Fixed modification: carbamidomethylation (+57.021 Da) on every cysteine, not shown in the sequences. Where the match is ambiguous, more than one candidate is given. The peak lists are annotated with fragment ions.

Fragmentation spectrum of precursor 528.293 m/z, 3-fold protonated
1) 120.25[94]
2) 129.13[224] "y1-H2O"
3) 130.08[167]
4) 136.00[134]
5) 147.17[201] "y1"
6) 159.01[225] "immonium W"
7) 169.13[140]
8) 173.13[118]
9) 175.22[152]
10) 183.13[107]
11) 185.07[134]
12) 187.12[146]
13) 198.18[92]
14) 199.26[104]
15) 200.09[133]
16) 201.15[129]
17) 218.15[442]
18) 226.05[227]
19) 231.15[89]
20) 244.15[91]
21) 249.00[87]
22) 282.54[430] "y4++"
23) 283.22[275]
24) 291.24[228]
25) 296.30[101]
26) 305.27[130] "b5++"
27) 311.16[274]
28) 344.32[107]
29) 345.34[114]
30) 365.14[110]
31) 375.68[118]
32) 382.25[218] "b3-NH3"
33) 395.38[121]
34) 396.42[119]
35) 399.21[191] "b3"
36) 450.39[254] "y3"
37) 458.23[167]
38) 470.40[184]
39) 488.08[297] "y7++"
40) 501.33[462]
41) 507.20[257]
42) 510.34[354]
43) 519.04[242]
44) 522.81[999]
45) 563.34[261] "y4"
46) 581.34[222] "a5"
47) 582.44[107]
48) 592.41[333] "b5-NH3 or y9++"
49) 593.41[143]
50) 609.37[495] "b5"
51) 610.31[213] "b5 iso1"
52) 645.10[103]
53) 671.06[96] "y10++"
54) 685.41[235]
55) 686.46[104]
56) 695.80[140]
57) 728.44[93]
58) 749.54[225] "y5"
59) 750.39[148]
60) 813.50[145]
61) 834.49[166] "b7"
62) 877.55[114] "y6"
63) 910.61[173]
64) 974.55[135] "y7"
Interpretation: QNRPIPQWIRM(+15.99)K
Certainty: 98%
Elemental formula: C70H115N23O17S; Bonds covered: 8 of 11; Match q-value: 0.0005; Observed mass: 1581.857 Da; Order not shown by the fragments: Q1-N2, P4-I5, R10-M11

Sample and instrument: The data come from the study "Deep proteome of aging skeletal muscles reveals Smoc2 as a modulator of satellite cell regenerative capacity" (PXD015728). The biological material was derived from Homo sapiens. Peptides were produced with trypsin as the protease. The data come from Orbitrap Fusion Lumos. Fragment m/z values are accurate only to about 0.5.